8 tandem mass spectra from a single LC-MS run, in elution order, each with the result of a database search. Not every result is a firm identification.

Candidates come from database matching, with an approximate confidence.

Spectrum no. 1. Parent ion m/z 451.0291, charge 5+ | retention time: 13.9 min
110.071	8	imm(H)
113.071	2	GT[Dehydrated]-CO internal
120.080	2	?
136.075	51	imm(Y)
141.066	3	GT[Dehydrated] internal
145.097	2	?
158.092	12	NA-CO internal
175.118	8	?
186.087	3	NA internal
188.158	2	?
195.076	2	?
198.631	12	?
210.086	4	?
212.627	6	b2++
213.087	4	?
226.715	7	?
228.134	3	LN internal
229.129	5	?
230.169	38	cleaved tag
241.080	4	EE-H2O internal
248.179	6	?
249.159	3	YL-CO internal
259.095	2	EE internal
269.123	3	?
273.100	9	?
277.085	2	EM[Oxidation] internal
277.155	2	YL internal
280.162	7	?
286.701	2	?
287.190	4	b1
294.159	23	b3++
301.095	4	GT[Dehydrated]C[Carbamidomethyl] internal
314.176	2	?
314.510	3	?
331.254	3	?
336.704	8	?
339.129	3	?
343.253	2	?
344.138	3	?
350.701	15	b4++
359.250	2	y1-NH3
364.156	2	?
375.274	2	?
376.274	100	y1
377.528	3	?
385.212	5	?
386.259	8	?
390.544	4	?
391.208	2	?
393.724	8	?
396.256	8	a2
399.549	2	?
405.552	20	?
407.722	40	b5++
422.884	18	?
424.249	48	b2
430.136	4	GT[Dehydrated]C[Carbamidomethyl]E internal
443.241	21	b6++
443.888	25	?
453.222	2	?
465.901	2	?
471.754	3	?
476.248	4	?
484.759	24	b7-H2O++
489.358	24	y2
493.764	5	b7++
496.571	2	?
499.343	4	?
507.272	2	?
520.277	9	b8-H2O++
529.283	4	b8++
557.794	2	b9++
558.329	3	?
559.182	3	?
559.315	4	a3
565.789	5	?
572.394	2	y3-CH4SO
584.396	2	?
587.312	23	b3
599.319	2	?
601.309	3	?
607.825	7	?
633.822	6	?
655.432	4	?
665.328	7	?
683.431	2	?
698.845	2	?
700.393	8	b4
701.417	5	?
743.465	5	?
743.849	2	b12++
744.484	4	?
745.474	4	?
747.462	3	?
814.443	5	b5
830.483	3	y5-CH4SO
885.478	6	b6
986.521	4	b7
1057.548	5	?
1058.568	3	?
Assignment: [TMT6plex]-GHYLNATAGT[Dehydrated]C[Carbamidomethyl]EEM[Oxidation]IK[TMT6plex]
Match confidence: toss-up
Lower-ranked matches: [TMT6plex]-GHYLNATAGT[Dehydrated]C[Carbamidomethyl]EEM[Oxidation]LK[TMT6plex], toss-up; [TMT6plex]-GHYLNATAGTC[Carbamidomethyl]E[Dehydrated]EM[Oxidation]IK[TMT6plex], long shot

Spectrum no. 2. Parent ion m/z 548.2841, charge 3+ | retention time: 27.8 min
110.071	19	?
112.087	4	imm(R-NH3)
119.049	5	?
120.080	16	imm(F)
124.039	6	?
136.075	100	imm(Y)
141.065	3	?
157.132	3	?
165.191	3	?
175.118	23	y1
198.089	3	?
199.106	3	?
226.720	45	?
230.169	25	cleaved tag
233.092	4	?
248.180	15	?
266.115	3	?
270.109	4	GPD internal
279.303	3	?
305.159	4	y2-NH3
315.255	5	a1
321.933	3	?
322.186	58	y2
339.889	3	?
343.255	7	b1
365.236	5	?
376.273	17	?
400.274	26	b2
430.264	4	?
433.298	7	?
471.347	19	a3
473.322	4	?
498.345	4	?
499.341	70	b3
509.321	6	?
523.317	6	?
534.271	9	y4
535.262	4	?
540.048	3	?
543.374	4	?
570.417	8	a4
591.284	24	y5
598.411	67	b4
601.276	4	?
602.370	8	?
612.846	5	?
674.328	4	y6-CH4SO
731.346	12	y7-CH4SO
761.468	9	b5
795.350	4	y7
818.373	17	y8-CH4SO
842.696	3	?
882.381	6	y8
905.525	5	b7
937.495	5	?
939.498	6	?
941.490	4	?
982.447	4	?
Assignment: [TMT6plex]-IGVVYSGM[Oxidation]GPDFR
Match confidence: near certain

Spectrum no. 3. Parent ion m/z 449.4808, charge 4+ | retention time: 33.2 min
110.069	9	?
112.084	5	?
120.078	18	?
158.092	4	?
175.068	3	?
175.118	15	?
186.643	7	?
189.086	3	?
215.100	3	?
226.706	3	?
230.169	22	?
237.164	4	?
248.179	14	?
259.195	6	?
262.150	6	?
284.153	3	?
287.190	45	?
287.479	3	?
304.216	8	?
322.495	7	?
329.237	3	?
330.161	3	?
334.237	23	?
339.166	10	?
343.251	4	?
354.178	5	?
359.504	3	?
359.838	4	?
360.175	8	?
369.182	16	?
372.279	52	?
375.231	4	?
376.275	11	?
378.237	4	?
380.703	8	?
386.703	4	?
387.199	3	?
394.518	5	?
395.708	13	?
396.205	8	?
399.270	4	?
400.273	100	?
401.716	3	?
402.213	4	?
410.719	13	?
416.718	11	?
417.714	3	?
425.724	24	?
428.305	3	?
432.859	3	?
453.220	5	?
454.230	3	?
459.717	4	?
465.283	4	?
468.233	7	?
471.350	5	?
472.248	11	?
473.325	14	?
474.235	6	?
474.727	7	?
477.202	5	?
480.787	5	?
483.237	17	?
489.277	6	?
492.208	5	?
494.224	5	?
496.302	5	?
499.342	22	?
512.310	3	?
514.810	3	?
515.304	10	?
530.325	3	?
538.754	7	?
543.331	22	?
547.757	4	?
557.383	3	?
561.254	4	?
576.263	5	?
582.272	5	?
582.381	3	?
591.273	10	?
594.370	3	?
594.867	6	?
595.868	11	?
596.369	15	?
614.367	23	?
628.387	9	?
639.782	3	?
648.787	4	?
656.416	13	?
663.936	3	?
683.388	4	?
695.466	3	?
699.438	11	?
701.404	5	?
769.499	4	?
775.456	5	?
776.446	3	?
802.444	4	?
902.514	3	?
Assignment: not identified

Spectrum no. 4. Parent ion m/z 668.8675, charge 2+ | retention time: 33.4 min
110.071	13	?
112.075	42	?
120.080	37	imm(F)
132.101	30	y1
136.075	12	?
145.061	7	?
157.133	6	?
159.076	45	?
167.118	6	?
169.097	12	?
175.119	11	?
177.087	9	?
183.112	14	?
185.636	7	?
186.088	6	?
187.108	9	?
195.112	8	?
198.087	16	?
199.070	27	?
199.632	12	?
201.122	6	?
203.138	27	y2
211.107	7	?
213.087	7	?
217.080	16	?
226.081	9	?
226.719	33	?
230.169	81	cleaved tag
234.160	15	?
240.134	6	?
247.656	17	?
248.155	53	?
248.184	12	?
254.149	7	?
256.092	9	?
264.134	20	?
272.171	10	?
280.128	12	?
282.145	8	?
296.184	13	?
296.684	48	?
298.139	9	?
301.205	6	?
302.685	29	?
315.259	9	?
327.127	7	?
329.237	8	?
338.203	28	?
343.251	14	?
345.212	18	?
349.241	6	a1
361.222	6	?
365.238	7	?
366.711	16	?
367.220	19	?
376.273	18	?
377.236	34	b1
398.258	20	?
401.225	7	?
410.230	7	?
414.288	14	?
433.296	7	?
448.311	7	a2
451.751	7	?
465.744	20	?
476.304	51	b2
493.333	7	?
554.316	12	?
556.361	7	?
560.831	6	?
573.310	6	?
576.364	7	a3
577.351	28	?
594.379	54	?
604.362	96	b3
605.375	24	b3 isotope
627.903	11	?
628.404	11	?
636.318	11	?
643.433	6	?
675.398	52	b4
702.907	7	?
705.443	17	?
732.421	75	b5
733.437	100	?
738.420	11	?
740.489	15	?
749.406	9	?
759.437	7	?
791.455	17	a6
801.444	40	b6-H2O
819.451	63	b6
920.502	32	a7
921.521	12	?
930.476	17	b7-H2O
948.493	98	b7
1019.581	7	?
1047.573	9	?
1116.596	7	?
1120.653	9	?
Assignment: [TMT6plex]-FVQAGSEVSAL
Match confidence: near certain

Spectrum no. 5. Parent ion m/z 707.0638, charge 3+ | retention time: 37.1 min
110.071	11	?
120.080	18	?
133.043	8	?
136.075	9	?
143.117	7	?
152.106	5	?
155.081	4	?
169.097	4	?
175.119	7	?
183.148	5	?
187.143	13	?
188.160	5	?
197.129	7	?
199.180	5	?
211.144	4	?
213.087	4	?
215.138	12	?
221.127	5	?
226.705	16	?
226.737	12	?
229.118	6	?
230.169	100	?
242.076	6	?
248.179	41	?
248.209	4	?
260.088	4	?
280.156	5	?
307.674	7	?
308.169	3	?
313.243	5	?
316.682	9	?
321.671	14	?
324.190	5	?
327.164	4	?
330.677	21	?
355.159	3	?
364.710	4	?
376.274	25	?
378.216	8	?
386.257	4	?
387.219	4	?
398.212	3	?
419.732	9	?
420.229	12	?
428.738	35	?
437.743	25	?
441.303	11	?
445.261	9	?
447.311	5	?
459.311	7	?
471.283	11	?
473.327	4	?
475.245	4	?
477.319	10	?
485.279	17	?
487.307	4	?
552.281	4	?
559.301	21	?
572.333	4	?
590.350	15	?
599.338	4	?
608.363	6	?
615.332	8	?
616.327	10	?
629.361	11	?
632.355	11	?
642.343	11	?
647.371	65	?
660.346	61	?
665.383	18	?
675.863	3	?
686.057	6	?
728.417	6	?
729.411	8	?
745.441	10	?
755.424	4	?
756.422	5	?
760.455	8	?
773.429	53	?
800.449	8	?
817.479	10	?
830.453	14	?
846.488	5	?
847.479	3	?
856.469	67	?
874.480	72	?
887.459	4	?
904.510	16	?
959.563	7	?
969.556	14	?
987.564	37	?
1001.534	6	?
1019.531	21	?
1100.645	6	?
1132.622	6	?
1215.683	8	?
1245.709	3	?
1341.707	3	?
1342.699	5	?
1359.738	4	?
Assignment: no reliable match

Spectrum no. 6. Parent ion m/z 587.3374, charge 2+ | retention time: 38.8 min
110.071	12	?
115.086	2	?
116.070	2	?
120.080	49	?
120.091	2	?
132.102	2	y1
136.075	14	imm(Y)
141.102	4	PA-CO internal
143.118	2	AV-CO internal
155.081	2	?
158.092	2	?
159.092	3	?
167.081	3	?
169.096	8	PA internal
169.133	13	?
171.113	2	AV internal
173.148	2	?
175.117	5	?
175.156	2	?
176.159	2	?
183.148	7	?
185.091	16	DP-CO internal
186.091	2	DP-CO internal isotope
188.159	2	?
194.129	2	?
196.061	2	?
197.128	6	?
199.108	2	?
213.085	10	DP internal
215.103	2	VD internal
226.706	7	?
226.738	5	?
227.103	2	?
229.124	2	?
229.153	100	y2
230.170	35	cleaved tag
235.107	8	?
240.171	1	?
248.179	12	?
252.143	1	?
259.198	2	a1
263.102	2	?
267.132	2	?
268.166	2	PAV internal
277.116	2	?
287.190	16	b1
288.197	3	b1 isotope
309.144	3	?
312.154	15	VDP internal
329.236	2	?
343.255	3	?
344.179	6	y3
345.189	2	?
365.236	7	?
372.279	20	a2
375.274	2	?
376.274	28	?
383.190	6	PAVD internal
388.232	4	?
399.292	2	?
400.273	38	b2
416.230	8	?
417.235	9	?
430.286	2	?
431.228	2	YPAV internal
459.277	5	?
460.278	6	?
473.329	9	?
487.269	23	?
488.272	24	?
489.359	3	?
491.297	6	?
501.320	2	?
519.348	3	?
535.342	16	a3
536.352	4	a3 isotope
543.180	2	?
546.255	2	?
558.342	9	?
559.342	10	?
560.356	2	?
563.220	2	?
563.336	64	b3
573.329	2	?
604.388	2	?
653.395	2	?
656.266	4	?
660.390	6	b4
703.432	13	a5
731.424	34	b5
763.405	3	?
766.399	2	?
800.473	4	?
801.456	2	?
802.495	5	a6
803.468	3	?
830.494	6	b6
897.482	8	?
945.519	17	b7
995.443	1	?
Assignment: [TMT6plex]-GIYPAVDPL
Match confidence: near certain

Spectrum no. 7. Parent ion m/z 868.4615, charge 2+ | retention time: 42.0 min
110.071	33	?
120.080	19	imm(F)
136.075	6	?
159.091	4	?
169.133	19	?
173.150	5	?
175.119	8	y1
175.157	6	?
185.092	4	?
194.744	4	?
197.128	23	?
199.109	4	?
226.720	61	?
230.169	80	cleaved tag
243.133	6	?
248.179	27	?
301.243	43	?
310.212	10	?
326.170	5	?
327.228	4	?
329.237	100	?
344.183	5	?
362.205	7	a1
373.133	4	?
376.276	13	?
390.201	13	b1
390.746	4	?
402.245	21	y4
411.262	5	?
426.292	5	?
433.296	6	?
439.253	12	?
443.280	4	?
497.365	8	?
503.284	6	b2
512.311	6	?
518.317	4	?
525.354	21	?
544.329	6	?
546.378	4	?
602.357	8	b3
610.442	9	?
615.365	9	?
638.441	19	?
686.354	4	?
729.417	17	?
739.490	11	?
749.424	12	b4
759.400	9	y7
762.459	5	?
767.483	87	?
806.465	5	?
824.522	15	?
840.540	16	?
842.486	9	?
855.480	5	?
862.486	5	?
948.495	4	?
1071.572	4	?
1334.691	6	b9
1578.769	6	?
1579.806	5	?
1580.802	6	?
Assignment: [TMT6plex]-C[Carbamidomethyl]IVFIDEIDAVGR
Match confidence: very likely

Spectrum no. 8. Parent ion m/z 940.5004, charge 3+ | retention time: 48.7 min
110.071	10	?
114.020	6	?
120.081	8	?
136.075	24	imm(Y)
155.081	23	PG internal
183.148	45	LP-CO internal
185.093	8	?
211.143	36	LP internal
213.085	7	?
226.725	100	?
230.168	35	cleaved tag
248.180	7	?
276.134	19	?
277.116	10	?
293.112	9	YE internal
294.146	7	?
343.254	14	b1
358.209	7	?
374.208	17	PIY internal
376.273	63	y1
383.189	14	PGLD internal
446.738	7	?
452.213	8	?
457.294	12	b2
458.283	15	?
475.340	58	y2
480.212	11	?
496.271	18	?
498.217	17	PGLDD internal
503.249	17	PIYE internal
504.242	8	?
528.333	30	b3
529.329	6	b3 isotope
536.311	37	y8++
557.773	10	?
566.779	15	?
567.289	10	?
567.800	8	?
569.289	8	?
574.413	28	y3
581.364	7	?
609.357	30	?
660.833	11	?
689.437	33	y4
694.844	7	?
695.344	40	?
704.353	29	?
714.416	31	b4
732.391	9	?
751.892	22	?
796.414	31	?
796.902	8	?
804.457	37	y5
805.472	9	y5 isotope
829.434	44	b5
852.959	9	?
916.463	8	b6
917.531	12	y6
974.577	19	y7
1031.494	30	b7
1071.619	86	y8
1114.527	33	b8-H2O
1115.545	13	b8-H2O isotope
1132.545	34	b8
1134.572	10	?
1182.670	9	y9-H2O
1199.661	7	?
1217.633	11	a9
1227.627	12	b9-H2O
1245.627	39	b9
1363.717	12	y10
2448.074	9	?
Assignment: [TMT6plex]-INAWN[Deamidated]SDTLPIYEPGLDDVVK[TMT6plex] picked at isotope +1
Match confidence: very likely

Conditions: The sample analysed here came from Arabidopsis thaliana. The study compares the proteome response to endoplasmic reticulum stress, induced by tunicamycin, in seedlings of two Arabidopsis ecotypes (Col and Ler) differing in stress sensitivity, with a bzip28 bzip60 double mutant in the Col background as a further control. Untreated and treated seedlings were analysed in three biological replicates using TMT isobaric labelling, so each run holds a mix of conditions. The sample: material: whole seedlings. Cleavage enzyme: trypsin. Measured on Q Exactive (HCD).